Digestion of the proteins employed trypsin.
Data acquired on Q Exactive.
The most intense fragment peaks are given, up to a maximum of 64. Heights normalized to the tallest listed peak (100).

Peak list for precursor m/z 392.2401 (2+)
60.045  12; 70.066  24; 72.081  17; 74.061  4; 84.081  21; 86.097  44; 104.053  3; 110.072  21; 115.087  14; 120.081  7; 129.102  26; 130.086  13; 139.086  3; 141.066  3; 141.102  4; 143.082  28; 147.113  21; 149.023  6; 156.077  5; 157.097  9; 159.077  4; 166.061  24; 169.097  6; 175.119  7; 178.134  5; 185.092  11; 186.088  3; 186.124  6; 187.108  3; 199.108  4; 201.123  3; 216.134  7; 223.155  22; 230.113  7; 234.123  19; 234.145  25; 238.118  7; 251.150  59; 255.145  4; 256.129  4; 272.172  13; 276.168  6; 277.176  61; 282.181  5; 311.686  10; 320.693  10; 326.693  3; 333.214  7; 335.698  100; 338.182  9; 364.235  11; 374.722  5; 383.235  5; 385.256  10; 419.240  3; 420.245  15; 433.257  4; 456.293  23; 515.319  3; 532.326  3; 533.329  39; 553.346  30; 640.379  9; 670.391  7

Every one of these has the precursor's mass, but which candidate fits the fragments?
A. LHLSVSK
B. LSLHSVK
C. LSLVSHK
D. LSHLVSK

Answer: A

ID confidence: secure, 99%
What each peak is:
* 147.113 = y1
* 234.145 = y2
* 333.214 = y3
* 420.245 = y4
* 533.329 = y5
* 670.391 = y6
* 335.698 = y6^2
* 251.150 = b2
* 364.235 = b3
* 129.102 = y1-H2O
* 130.086 = y1-NH3
* 216.134 = y2-H2O
* 515.319 = y5-H2O
* 326.693 = y6-H2O^2
* 433.257 = b4-H2O
* 532.326 = b5-H2O
* 223.155 = a2
* 383.235 = prec-H2O^2
* 169.097 = SV-H2O internal
* 187.108 = SV internal
* 201.123 = LS internal
* 338.182 = HLS internal
* 60.045 = imm. S
* 72.081 = imm. V
* 84.081 = imm. K-NH3
* 86.097 = imm. L/I
* 110.072 = imm. H